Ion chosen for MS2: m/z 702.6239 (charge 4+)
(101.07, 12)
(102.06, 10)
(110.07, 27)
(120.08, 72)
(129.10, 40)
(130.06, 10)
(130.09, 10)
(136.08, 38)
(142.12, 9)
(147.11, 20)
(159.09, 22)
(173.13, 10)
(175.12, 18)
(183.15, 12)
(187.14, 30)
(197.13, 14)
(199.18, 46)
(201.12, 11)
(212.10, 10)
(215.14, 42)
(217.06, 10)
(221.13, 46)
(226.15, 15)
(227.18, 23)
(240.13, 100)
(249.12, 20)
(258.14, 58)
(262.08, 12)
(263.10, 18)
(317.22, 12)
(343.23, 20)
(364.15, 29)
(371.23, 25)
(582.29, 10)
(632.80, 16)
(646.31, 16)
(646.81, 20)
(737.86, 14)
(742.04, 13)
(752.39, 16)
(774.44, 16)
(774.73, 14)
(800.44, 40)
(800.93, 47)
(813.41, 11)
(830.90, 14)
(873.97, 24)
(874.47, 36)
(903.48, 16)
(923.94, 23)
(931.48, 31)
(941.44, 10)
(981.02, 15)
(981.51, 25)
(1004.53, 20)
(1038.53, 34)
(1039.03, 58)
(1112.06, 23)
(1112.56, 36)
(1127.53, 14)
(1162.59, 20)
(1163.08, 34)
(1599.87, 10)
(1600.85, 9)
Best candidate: GSLIITFDVDFPKEQLTEEAKEGIK, probability 99%
Monoisotopic mass: 2806.4640 Da; Backbone bonds with an ion: 14 of 24; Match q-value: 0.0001; Taxon: Mus musculus
Annotation: 240.13 (b3-H2O); 120.08 (imm F); 1039.03 (y18++ isotope); 258.14 (b3); 800.93 (y14++ isotope); 129.10 (y1-H2O); 800.44 (y14++); 874.47 (y15++ isotope); 1112.56 (y19++ isotope); 1038.53 (y18++); 931.48 (y16++); 364.15 (TFD internal); 371.23 (b4); 873.97 (y15++); 1112.06 (y19++); 343.23 (a4); 1004.53 (y9); 147.11 (y1); 1162.59 (y20++); 774.44 (y7); 903.48 (y8); 981.02 (y17++); 101.07 (imm Q); 317.22 (y3); 130.09 (y1-NH3); 102.06 (imm E); 1599.87 (y14)

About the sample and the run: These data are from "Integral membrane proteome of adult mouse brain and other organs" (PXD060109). The sample derives from Mus musculus. Label-free quantitative proteomics of integral membrane fractions from brain and other organs of adult wild-type mice, used to compare the abundance of calcium transport systems (PMCA, NCX, SERCA) across tissues. There is one run per tissue. Experimental condition: genotype: wild type; material: intestine; extract: integral membrane fraction (carbonate-extracted); time: adult. For digestion, trypsin was used.